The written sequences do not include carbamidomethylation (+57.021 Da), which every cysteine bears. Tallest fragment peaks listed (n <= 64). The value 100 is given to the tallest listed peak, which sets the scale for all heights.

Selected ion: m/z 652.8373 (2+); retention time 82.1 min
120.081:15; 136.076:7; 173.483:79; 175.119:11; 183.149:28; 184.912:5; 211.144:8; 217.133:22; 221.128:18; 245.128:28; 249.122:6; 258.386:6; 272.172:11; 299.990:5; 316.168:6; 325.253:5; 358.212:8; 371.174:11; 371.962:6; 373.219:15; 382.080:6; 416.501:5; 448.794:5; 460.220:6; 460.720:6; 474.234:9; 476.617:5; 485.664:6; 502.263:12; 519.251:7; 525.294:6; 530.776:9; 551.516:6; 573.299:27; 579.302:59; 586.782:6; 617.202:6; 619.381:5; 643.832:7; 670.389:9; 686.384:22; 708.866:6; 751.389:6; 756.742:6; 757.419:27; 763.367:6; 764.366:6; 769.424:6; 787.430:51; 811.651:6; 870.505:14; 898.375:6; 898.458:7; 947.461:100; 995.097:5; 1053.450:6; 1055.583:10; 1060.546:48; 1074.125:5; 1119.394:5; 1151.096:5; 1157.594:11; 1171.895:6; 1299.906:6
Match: FPLCTLAETPR
ID confidence: 99%
Mods: only the fixed ones; Molecular formula: C58H93N15O17S; Bonds covered: 10 of 10; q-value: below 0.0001; Source protein: NEDD8-activating enzyme E1 catalytic subunit (CHLRE_12g491500v5, A0A2K3D239); Residues: 205-215; Protein's organism: Chlamydomonas reinhardtii; Observed mass: 1303.660 Da; Residues whose order the peaks leave open: none
Ions assigned: [(120.081, "immonium F"), (175.119, "y1"), (183.149, "int(PL-CO)"), (211.144, "int(PL)"), (217.133, "a2"), (245.128, "b2"), (272.172, "y2"), (358.212, "b3"), (371.174, "int(PLC)"), (373.219, "y3"), (474.234, "y8^2"), (502.263, "y4"), (530.776, "y9^2"), (573.299, "y5"), (579.302, "y10^2"), (643.832, "p-H2O^2"), (686.384, "y6"), (769.424, "y7-H2O"), (787.430, "y7"), (947.461, "y8"), (1060.546, "y9"), (1157.594, "y10")]

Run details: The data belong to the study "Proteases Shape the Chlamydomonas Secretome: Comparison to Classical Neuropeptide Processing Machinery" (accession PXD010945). The sample comes from Chlamydomonas reinhardtii. Sample conditions: material: soluble secretome of mating gametes; extract: SDS-PAGE gel slice, tryptic digest. Proteolysis: trypsin. Setup: Orbitrap Fusion, HCD.